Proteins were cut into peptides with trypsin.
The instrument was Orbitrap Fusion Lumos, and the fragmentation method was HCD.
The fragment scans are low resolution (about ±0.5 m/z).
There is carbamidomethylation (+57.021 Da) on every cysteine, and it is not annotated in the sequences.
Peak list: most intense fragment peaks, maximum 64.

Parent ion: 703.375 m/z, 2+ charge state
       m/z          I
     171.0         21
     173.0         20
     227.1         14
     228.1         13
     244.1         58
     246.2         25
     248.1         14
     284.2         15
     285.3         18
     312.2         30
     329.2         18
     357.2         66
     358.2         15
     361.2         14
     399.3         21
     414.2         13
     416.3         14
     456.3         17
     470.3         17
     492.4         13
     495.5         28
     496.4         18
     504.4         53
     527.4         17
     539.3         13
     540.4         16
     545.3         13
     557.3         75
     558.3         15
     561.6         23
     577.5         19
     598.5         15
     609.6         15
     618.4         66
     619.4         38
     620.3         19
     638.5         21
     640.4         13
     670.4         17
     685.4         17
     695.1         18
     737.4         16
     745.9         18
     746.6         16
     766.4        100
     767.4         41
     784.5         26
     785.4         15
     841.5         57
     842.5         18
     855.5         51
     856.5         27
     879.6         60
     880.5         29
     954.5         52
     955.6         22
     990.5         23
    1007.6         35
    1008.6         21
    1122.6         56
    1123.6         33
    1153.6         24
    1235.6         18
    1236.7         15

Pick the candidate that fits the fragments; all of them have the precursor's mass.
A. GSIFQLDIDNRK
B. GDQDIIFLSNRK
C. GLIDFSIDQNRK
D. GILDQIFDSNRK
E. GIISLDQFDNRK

Answer: D
Matched b and y ion counts: 0 for A, 5 for B, 11 for C, 14 for D and 6 for E.

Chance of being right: 0.99
Identified fragments: b2 (171.0), b3 (284.2), y2-H2O (285.3), b4 (399.3), y4 (504.4), b5 (527.4), y10(2+) (618.4), b6 (640.4), y6 (766.4), y6 13C (767.4), y7 (879.6), y7 13C (880.5), y8 (1007.6), y8 13C (1008.6), y9 (1122.6), y9 13C (1123.6), y10 (1235.6), y10 13C (1236.7)